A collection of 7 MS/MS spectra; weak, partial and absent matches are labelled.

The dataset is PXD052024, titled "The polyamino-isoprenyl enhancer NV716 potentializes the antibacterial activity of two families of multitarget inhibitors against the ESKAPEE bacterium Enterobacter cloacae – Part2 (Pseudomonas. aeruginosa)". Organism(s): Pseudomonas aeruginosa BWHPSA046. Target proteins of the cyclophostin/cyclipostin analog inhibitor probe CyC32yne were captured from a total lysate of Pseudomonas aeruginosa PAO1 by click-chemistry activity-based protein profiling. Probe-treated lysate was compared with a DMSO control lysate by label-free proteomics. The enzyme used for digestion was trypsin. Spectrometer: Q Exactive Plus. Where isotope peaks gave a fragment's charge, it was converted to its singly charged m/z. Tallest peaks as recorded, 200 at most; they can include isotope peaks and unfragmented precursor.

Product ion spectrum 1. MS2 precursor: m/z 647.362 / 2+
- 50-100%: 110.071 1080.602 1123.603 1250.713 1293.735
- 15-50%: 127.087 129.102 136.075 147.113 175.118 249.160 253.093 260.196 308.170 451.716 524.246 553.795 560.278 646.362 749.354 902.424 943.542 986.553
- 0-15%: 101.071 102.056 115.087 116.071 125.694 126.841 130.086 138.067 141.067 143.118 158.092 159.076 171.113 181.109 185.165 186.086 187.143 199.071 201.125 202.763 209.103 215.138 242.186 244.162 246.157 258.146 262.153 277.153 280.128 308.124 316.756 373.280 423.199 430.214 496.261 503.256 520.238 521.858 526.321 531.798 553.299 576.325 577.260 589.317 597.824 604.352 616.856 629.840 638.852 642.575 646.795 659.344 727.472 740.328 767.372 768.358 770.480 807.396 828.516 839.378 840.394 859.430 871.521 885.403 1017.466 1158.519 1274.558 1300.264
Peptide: VAHDTPEK(+43.01)ILK (confidence 0.90)
Modifications: carbamylation on K8
Monoisotopic mass: 1292.7089 Da
Peak identities: 147.113 (y1); 260.196 (y2); 373.280 (y3); 770.480 (y6); 871.521 (y7); 986.553 (y8); 1123.603 (y9); 597.824 (y10^2); 171.113 (b2); 308.170 (b3); 423.199 (b4); 524.246 (b5); 129.102 (y1-H2O); 130.086 (y1-NH3); 242.186 (y2-H2O); 553.299 (y9-H2O^2); 553.795 (y9-NH3^2); 589.317 (y10-NH3^2); 143.118 (a2); 638.852 (precursor-NH3^2); 102.056 (imm(E)); 110.071 (imm(H))

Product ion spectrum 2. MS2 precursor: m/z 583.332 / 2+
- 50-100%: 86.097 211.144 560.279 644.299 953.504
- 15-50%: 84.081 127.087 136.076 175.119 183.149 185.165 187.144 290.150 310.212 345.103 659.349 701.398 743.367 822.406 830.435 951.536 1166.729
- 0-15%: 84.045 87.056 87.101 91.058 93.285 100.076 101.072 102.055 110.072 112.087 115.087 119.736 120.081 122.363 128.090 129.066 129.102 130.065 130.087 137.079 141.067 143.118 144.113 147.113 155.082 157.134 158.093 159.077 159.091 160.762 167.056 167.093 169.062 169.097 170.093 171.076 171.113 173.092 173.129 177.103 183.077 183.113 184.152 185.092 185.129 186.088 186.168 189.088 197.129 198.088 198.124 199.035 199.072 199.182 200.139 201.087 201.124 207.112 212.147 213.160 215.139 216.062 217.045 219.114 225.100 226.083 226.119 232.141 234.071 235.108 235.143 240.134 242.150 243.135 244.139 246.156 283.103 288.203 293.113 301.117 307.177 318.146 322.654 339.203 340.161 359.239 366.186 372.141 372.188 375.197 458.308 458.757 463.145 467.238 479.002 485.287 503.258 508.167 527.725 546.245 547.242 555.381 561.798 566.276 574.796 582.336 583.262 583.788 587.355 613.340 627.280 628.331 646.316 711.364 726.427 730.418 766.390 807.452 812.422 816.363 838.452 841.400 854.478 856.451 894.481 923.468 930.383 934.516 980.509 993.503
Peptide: IVPIVPDE(+57.02)AR (confidence 0.40); else IVPIVPD(+57.02)EAR (confidence 0.35)
Same sequence; the site is what is uncertain.
Peak identities (best match): 175.119 (y1); 246.156 (y2); 547.242 (y4); 644.299 (y5); 322.654 (y5^2); 743.367 (y6); 372.188 (y6^2); 856.451 (y7); 953.504 (y8); 213.160 (b2); 310.212 (b3); 158.093 (y1-NH3); 185.165 (a2); 86.097 (imm(L/I)); 112.087 (imm(R-NH3)); 87.101 (imm(L/I) 13C); 186.168 (a2 13C)

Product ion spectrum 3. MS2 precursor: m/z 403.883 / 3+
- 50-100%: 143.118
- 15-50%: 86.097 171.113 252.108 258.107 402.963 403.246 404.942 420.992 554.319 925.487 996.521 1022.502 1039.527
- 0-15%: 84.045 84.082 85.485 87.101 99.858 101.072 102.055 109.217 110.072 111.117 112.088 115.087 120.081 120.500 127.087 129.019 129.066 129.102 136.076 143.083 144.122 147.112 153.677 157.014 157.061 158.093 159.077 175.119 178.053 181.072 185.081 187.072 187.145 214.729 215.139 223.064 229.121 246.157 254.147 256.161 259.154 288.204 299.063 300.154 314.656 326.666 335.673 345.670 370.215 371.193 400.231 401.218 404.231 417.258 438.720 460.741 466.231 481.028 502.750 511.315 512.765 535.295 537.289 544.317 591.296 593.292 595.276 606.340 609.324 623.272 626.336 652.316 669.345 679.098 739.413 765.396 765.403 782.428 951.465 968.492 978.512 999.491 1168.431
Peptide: AVAGELDHK(+43.01)AR (confidence 0.90)
Modifications: carbamylation on K9
Monoisotopic mass: 1208.6262 Da
Peak identities: 175.119 (y1); 246.157 (y2); 417.258 (y3); 554.319 (y4); 669.345 (y5); 782.428 (y6); 968.492 (y8); 1039.527 (y9); 171.113 (b2); 158.093 (y1-NH3); 400.231 (y3-NH3); 537.289 (y4-NH3); 652.316 (y5-NH3); 326.666 (y5-NH3^2); 765.403 (y6-NH3); 951.465 (y8-NH3); 1022.502 (y9-NH3); 143.118 (a2); 101.072 (int(AG-CO)); 129.066 (int(AG)); 159.077 (int(GE-CO)); 187.072 (int(GE)); 229.121 (int(LD)); 258.107 (int(AGE)); 300.154 (int(GEL)); 371.193 (int(AGEL)); 84.045 (imm(E-H2O)); 86.097 (imm(L/I)); 102.055 (imm(E)); 110.072 (imm(H)); 112.088 (imm(R-NH3)); 87.101 (imm(L/I) 13C); 144.122 (a2 13C)

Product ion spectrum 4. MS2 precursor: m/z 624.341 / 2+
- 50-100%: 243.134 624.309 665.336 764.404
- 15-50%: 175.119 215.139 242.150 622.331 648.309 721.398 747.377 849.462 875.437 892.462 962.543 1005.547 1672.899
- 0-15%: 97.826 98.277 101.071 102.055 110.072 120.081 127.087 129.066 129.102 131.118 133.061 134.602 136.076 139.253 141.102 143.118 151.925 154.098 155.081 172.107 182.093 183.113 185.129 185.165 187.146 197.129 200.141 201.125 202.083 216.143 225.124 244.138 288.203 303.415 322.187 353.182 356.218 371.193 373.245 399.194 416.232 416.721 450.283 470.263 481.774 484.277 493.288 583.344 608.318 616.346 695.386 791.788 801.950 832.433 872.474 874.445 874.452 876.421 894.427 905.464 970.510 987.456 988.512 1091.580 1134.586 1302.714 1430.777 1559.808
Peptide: IELQVGDK(+43.01)FR (confidence 0.90)
Modifications: carbamylation on K8
Monoisotopic mass: 1246.6670 Da
Peak identities: 175.119 (y1); 322.187 (y2); 493.288 (y3); 608.318 (y4); 665.336 (y5); 764.404 (y6); 892.462 (y7); 1005.547 (y8); 1134.586 (y9); 243.134 (b2); 356.218 (b3); 484.277 (b4); 583.344 (b5); 648.309 (y5-NH3); 747.377 (y6-NH3); 874.452 (y7-H2O); 875.437 (y7-NH3); 988.512 (y8-NH3); 225.124 (b2-H2O); 215.139 (a2); 242.150 (int(LQ)); 353.182 (int(ELQ-H2O)); 371.193 (int(ELQ)); 470.263 (int(ELQV)); 101.071 (imm(Q)); 102.055 (imm(E)); 120.081 (imm(F)); 216.143 (a2 13C); 244.138 (b2 13C)

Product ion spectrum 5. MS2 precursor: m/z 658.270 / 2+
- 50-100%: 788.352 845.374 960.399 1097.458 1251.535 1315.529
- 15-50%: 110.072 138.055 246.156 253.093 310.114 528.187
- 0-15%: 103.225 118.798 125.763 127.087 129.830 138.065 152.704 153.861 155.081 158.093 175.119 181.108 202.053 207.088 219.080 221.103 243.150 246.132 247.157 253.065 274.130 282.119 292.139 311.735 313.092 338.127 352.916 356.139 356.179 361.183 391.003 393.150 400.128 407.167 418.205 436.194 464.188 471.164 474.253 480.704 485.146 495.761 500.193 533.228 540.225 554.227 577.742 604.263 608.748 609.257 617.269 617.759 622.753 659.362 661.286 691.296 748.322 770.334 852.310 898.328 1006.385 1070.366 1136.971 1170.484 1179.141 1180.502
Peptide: AM(+15.99)HDPSQDD(+57.02)AR (confidence 0.50); else AM(+15.99)HDPSQD(+57.02)DAR (confidence 0.15); else AM(+15.99)HD(+57.02)PSQDDAR (confidence 0.10)
Same sequence; the site is what is uncertain.
Peak identities (best match): 175.119 (y1); 246.156 (y2); 418.205 (y3); 533.228 (y4); 661.286 (y5); 748.322 (y6); 845.374 (y7); 960.399 (y8); 480.704 (y8^2); 1097.458 (y9); 622.753 (y10^2); 219.080 (b2); 356.139 (b3); 471.164 (b4); 898.328 (b8); 158.093 (y1-NH3); 540.225 (y9-H2O^2); 1180.502 (y10-CH4SO); 155.081 (b2-CH4SO); 292.139 (b3-CH4SO); 338.127 (b3-H2O); 407.167 (b4-CH4SO); 1006.385 (b9-CH4SO); 1315.529 (precursor); 253.093 (int(HD)); 400.128 (int(M(+15.99)HD)); 110.072 (imm(H)); 247.157 (y2 13C)

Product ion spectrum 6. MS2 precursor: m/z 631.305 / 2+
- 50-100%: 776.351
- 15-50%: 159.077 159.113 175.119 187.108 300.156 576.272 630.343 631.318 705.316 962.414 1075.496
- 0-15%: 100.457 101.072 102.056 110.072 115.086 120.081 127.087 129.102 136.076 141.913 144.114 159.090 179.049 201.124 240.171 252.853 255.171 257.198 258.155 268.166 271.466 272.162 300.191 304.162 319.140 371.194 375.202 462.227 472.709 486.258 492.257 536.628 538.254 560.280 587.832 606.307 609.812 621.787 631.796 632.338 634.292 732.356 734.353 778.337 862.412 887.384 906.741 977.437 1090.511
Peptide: SVLE(+57.02)AENSAER (confidence 0.90)
Modifications: carbamidomethylation on E4
Monoisotopic mass: 1260.5946 Da
Peak identities: 175.119 (y1); 304.162 (y2); 375.202 (y3); 462.227 (y4); 576.272 (y5); 705.316 (y6); 776.351 (y7); 962.414 (y8); 1075.496 (y9); 538.254 (y9^2); 187.108 (b2); 300.191 (b3); 486.258 (b4); 472.709 (y8-H2O^2); 159.113 (a2); 159.077 (int(SA)); 272.162 (int(LE(+57.02)-CO)); 300.156 (int(LE(+57.02))); 371.194 (int(LE(+57.02)A)); 102.056 (imm(E))

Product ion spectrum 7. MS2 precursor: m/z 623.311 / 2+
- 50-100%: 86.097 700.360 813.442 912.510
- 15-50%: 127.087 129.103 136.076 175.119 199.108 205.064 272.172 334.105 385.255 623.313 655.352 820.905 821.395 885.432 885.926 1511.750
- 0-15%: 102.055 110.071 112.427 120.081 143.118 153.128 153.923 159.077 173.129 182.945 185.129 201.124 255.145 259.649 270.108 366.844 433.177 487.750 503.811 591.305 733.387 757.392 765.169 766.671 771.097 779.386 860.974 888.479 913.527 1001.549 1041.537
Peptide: M(+15.99)GEVLE(+57.02)EIPR (confidence 0.35); else M(+15.99)GEVLEE(+57.02)IPR (confidence 0.35)
Same sequence; the site is what is uncertain.
Peak identities (best match): 175.119 (y1); 272.172 (y2); 385.255 (y3); 700.360 (y5); 813.442 (y6); 912.510 (y7); 205.064 (b2); 334.105 (b3); 433.177 (b4); 255.145 (y2-NH3); 270.108 (b3-CH4SO); 623.313 (precursor^2); 86.097 (imm(L/I)); 102.055 (imm(E))